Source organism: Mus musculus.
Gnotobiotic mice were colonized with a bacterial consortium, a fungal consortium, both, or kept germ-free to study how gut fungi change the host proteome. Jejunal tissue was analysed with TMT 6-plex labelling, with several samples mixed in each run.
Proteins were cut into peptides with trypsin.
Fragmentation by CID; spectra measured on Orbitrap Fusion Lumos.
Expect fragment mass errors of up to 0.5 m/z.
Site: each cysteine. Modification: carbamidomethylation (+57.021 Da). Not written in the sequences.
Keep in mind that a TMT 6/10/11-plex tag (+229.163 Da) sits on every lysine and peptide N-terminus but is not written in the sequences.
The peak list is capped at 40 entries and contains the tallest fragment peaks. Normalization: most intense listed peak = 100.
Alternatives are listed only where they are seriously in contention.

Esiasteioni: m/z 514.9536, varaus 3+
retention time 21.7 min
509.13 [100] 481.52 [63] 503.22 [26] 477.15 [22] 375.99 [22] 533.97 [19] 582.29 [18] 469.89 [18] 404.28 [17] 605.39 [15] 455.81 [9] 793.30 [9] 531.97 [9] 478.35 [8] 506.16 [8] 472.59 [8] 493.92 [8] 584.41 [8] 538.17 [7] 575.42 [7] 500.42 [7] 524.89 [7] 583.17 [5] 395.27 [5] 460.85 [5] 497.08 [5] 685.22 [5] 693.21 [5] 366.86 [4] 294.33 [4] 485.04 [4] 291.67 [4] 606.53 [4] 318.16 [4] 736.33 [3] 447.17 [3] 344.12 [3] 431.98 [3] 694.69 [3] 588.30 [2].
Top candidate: GGHTPAGMQTK - firm, 99%
Elemental formula: C60[13C]8H113N17[15N]2O19S; Theoretical neutral mass: 1541.8390 Da; Bonds covered: 8 of 10; Protein match: Diamine oxidase [copper-containing] (Aoc1, Q8JZQ5); Residues: 360-370
What each peak is: {"b2": 344.12, "b6^2 or y1": 375.99, "b7^2": 404.28, "b8^2": 469.89, "y2": 477.15, "y2+i": 478.35, "y7^2": 481.52, "p-H2O^3": 509.13, "y8^2": 531.97, "b9^2": 533.97, "b4": 582.29, "b4+i": 583.17, "b10^2": 584.41, "y3-NH3": 588.30, "y3": 605.39, "y3+i": 606.53, "y4": 736.33, "y5": 793.30}